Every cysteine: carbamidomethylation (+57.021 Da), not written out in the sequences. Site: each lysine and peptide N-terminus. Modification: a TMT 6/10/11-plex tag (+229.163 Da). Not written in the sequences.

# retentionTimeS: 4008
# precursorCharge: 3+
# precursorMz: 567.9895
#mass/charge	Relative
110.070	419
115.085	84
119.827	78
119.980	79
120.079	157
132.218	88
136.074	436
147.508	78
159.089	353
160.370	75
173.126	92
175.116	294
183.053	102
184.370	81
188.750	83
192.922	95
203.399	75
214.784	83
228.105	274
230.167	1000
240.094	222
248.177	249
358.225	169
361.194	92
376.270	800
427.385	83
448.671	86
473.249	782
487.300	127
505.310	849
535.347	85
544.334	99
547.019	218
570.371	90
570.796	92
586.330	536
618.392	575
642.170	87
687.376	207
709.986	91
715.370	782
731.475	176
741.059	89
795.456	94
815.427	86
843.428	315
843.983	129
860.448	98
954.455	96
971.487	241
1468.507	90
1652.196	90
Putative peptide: QDLEQQLIEK (0.99)
Mods: only the fixed ones
Elemental formula: C69[13C]8H130N16[15N]2O24
Precursor mass error: -14.5 ppm
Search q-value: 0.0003
Species: Mus musculus
Neutral mass: 1700.947 Da
What each peak is: 230.17 [tag ion] | 358.23 [b(1)] | 376.27 [y(1)] | 473.25 [b(2)] | 487.30 [y(2)-H2O] | 505.31 [y(2)] | 586.33 [b(3)] | 618.39 [y(3)] | 687.38 [a(4)] | 715.37 [b(4)] | 731.48 [y(4)] | 843.43 [b(5)] | 954.46 [b(6)-NH3] | 971.49 [b(6)]

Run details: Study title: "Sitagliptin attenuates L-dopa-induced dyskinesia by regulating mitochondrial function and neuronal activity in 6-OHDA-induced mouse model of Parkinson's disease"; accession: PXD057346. The sample comes from Mus musculus. Experimental condition: run type: fraction series; material: striatum; mixed conditions: vehicle + L-dopa and sitagliptin + L-dopa; fraction: fraction 09. The proteins had been digested by trypsin. Fragmentation: HCD; instrument: Orbitrap Exploris 240.